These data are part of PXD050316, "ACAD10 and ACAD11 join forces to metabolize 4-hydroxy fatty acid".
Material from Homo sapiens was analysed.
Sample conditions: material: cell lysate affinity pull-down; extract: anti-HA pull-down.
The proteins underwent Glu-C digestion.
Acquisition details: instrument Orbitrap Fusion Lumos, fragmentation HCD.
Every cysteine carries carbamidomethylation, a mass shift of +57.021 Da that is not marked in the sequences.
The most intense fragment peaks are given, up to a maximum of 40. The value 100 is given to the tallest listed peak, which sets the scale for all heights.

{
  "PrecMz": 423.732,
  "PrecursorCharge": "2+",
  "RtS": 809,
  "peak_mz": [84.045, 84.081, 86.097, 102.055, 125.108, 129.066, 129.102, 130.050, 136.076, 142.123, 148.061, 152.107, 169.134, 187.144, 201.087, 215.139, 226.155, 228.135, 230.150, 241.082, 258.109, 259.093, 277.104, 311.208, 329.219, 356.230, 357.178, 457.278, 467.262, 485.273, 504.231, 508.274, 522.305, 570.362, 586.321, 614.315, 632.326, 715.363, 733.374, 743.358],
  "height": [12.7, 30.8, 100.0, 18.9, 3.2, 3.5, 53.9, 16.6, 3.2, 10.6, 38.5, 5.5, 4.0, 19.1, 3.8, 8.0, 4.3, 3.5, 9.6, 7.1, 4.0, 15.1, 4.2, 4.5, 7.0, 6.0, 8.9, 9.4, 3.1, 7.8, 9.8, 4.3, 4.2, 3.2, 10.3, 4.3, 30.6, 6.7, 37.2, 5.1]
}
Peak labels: 148.061 y1; 277.104 y2; 504.231 y5; 632.326 y6; 733.374 y7; 215.139 b2; 570.362 b6; 130.050 y1-18; 259.093 y2-18; 614.315 y6-18; 715.363 y7-18; 187.144 a2; 129.066 int. GA; 201.087 int. AE; 228.135 int. VGA; 230.150 int. TK; 258.109 int. GAE; 311.208 int. TKV-18; 329.219 int. TKV; 356.230 int. KVGA; 357.178 int. VGAE; 84.045 imm(E-18); 84.081 imm(K-17); 86.097 imm(L/I); 102.055 imm(E)
Sequence: LTKVGAEE [high]
PTMs: none
Formula: C36H63N9O14
Theoretical neutral mass: 845.4494 Da
Protein's organism: Homo sapiens
Measured neutral mass: 845.449 Da
Residues the ladder does not order: V4-A6